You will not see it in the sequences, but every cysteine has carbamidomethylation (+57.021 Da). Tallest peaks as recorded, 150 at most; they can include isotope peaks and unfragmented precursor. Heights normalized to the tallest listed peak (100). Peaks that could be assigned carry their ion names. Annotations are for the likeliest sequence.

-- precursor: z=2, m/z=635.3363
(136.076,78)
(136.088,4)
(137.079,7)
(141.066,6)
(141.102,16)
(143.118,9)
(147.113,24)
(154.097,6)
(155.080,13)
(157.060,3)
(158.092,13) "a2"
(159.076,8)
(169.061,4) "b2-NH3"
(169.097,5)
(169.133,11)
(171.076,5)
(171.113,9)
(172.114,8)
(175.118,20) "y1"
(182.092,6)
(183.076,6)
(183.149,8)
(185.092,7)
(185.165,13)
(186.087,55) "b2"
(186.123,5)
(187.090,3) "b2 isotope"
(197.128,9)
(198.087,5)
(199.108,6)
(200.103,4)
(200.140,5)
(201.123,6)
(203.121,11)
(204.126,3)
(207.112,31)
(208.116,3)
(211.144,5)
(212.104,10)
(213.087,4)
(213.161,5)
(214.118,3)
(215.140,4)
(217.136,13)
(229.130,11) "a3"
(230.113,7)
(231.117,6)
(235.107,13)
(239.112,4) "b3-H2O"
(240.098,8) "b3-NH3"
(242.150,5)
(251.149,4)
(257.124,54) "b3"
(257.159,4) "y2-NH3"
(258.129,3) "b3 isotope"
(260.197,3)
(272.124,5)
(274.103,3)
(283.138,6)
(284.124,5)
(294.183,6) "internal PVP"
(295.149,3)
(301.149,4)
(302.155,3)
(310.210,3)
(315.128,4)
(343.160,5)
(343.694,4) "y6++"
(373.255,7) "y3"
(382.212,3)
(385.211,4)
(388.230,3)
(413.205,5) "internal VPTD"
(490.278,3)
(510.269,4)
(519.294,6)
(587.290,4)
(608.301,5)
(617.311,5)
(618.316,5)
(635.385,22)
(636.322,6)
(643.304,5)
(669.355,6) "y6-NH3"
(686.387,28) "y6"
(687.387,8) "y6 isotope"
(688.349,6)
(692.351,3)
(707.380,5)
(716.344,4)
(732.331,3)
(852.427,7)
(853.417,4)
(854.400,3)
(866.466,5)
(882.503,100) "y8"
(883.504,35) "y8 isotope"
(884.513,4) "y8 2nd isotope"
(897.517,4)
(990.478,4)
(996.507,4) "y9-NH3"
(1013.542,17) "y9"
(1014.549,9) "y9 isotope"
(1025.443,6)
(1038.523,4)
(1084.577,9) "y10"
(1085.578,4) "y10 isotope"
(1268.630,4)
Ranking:
  NAAMPVPTDVVR (99%)
Theoretical neutral mass: 1268.6547 Da | Intensity explained: 41% | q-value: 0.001 | Neutral mass: 1268.658 Da

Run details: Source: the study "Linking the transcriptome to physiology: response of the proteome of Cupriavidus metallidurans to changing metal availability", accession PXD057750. Sample organism: Cupriavidus metallidurans CH34. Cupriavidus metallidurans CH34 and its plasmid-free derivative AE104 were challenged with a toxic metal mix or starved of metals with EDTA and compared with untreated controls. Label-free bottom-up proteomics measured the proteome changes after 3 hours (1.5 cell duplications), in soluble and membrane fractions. Recorded for this sample: medium: Tris-buffered mineral salt medium with sodium gluconate. The protease used was trypsin. Fragmentation by HCD; spectra measured on Orbitrap Exploris 480.